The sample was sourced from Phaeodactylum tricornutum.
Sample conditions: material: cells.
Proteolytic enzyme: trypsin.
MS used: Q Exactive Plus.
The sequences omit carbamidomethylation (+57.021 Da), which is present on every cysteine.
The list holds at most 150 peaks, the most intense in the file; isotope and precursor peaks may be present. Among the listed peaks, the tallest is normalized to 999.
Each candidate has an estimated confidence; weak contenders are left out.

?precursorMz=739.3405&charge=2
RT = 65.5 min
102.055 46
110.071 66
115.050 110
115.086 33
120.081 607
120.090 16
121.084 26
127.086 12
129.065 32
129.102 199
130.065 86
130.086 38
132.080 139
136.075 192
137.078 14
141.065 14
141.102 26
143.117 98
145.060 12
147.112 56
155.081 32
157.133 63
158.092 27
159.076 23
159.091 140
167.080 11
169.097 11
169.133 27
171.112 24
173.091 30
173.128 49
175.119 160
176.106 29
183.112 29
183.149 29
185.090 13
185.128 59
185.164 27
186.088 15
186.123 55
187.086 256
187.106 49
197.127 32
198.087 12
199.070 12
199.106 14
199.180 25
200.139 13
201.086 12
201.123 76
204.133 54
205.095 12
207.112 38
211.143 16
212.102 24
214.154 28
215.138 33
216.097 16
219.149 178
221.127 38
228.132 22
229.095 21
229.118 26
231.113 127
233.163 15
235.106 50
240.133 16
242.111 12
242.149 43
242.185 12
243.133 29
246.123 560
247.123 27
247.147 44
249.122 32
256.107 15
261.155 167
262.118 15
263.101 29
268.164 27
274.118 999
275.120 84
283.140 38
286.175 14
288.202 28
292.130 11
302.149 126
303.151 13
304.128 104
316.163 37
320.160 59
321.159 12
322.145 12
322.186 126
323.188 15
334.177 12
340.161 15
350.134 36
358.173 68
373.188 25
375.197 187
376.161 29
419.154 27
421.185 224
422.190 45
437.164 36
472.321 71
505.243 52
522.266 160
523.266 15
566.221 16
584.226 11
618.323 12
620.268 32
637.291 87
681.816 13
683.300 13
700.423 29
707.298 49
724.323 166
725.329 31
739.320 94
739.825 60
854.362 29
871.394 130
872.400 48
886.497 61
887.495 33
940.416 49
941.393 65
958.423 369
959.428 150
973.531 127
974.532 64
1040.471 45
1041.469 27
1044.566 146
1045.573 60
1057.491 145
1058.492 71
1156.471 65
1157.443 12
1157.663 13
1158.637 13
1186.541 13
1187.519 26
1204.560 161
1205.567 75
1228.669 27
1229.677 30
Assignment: no reliable match